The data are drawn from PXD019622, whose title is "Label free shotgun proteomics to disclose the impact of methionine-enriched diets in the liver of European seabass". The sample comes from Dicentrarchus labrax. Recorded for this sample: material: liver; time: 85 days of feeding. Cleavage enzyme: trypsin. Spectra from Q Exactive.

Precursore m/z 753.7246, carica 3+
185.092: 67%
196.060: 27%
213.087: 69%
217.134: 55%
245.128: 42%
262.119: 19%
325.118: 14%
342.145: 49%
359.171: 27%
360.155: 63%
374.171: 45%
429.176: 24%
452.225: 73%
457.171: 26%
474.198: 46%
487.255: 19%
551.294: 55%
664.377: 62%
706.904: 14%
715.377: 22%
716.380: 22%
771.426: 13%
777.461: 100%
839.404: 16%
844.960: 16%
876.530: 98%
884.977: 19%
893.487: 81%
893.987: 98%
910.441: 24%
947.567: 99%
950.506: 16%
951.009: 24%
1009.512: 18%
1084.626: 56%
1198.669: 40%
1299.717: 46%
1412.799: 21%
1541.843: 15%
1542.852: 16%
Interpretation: DPFNPFELTNHAVLLVGYGR (prob. 0.99)
Modified residues: none | Elemental formula: C105H155N27O29 | Calculated monoisotopic mass: 2258.1484 Da | Mass error: +1.6 ppm | Intensity explained: 91% | Cleavages seen: 16 of 19 | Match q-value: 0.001 | Protein match: Dipeptidyl peptidase 1 (A0A8C4NQH2) | Residues: 379-398 | Species: Dicentrarchus labrax
Identified fragments:
185.092  a2
213.087  b2
217.134  PF-CO internal
245.128  PF internal
262.119  FN internal
342.145  b3-H2O
359.171  PFN internal
360.155  b3
374.171  PFE internal
452.225  y4
457.171  b4-NH3
474.198  b4
487.255  PFEL internal
551.294  y5
664.377  y6
706.904  y13++
715.377  y19+++
771.426  y14++
777.461  y7
844.960  y15++
876.530  y8
884.977  y16-NH3++
893.487  y16++
893.987  y16++ iso1
947.567  y9
950.506  y17++
951.009  y17++ iso1
1084.626  y10
1198.669  y11
1299.717  y12
1412.799  y13
1541.843  y14
1542.852  y14 iso1